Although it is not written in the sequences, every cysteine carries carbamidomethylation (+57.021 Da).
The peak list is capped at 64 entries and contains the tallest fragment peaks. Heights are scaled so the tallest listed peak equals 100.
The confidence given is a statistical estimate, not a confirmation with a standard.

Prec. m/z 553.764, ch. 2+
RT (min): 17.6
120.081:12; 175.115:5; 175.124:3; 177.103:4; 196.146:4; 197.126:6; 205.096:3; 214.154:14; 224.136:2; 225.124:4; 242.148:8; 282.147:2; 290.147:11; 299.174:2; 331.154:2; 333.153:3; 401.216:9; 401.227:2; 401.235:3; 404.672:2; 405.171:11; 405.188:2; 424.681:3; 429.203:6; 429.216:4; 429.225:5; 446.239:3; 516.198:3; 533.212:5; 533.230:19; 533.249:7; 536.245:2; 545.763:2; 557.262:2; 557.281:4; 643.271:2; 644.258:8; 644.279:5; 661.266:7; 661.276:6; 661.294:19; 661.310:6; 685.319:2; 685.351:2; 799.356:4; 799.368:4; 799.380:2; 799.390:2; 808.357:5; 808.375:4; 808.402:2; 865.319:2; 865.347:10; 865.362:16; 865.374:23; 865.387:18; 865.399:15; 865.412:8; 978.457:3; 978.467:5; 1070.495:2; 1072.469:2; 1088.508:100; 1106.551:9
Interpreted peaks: y1 at 175.115, y2 at 290.147, y3 at 405.171, y4 at 533.230, y5 at 661.294, y5²⁺ at 331.154, y6 at 808.357, y6²⁺ at 404.672, y7 at 865.374, y8 at 978.467, b2 at 242.148, b3 at 299.174, b4 at 446.239, y4-NH3 at 516.198, y5-H2O at 643.271, y5-NH3 at 644.258, y7-NH3²⁺ at 424.681, b2-H2O at 224.136, b2-NH3 at 225.124, b3-NH3 at 282.147, b4-NH3 at 429.216, b5-NH3 at 557.281, b6-NH3 at 685.319, b7-H2O at 799.368, a2 at 214.154, internal-GFQ at 333.153, immonium F at 120.081
Interpretation: QLGFQQDDR
Conf.: very high
Elemental formula: C46H71N15O17
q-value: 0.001

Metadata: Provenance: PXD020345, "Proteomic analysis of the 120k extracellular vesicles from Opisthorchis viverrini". Source species: Opisthorchis viverrini. The study characterises the proteome of purified 120k extracellular vesicles secreted by adult Opisthorchis viverrini liver flukes. The vesicles were split by sequential extraction into surface peptides released by trypsin shaving, intravesicular cargo proteins and membrane proteins. Cargo and membrane proteins were each run on a gel and cut into five slices. Conditions of this sample: material: 120k extracellular vesicles from adult worm excretory/secretory products; medium: RPMI 1640 with 1% glucose; extract: intravesicular cargo proteins (sonication release); fraction: gel slice 2. Proteins were cut into peptides with trypsin. Which instrument? TripleTOF 6600.